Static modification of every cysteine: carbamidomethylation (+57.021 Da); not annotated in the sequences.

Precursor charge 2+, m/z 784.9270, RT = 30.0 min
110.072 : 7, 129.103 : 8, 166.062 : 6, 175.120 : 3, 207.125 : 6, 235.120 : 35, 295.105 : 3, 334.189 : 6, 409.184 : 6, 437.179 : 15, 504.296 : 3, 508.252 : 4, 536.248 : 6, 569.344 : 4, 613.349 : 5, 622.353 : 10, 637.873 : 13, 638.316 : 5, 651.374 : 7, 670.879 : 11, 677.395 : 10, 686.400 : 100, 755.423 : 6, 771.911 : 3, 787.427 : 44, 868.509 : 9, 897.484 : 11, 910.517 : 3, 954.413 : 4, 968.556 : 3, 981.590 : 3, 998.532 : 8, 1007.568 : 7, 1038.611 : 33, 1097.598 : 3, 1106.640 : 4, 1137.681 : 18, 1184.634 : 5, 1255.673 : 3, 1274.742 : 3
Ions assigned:
ion	m/z
y1 +R	175.120
y8	897.484
y9 +T	998.532
y10 +V	1097.598
y11 +S	1184.634
y12 +A	1255.673
Putative peptide: KNAASVTPTPVEAQR (prob. 0.90)
Mods: none; Calculated mass: 1567.8318 Da; Backbone bonds with an ion: 6 of 14; Protein match: Slk19p (KER1, Q5ADT0); Protein positions: 1010-1024; Measured neutral mass: 1567.839 Da

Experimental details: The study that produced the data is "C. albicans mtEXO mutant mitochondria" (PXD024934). The sample originates from Candida albicans. Sample details: material: isolated mitochondria; extract: FASP trypsin digest. The protease used was trypsin. Spectra were recorded on LTQ Orbitrap Elite using HCD fragmentation.